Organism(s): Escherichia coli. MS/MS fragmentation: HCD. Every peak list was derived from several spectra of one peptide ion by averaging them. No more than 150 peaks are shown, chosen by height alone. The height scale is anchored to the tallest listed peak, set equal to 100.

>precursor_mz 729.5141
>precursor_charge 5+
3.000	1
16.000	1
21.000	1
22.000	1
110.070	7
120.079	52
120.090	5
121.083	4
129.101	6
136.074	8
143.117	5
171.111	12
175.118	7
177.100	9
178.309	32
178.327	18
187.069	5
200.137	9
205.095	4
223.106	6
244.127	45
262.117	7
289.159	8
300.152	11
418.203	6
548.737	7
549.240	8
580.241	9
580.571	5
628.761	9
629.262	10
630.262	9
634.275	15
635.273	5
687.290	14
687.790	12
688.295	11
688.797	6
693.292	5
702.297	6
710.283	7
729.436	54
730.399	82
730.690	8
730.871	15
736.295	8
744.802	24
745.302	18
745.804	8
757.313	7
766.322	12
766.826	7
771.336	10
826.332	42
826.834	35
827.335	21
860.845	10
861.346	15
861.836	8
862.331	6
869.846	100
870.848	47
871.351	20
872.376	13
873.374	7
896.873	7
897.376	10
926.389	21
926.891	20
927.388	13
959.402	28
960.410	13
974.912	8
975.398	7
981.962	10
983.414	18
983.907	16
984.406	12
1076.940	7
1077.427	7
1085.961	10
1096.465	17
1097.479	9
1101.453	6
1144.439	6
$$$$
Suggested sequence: IGEMSQEHQTDFAGFNISYDNYHSTHSEENR, 99%
Mods: none | Elemental formula: C154H219N45O57S | Theoretical neutral mass: 3642.5342 Da | Intensity explained: 66% | Cleavages seen: 19 of 30 | From protein: Methionine--tRNA ligase (metG, P00959) | Location: 74-104 | Taxon: Escherichia coli | Order not fixed by the main ion series: I1-G2, M4-D11, A13-G14, N21-Y22, S27-E28
Peak assignments: 175.118 y1 +R, 289.159 y2 +N, 418.203 y3 +E, 634.275 y5 +SE, 771.336 y6 +H, 872.376 y7 +T, 959.402 y8 +S, 1096.465 y9 +H, 548.737 y9^2+, 687.290 y11^2+ +NY, 744.802 y12^2+ +D, 826.332 y13^2+ +Y, 869.846 y14^2+ +S, 580.241 y14^3+, 926.389 y15^2+ +I, 983.414 y16^2+ +N, 171.111 b2 +IG, 300.152 b3 +E, 628.761 b11^2+, 702.297 b12^2+ +F, 766.322 b14^2+ +AG, 896.873 b16^2+ +FN, 736.295 y12-NH3^2+, 860.845 y14-H2O^2+, 861.346 y14-NH3^2+, 1076.940 y18-NH3^2+, 629.262 b6-NH3, 757.313 b7-H2O, 693.292 b12-H2O^2+, 143.117 a2, 177.100 internal GF-CO, 187.069 internal GE, 205.095 internal GF, 262.117 internal FN, 110.070 imm(H), 120.079 imm(F), 136.074 imm(Y), 121.083 imm(F) isotope, 549.240 y9^2+ isotope, 580.571 y14^3+ isotope, 635.273 y5 isotope, 687.790 y11^2+ isotope, 688.295 y11^2+ 2nd isotope, 688.797 y11^2+ 3rd isotope, 745.302 y12^2+ isotope, 745.804 y12^2+ 2nd isotope, 766.826 b14^2+ isotope, 826.834 y13^2+ isotope, 827.335 y13^2+ 2nd isotope, 861.836 y14-NH3^2+ isotope, 862.331 y14-NH3^2+ 2nd isotope, 873.374 y7 isotope, 897.376 b16^2+ isotope, 926.891 y15^2+ isotope, 927.388 y15^2+ 2nd isotope, 960.410 y8 isotope, 983.907 y16^2+ isotope, 984.406 y16^2+ 2nd isotope, 1077.427 y18-NH3^2+ isotope, 1097.479 y9 isotope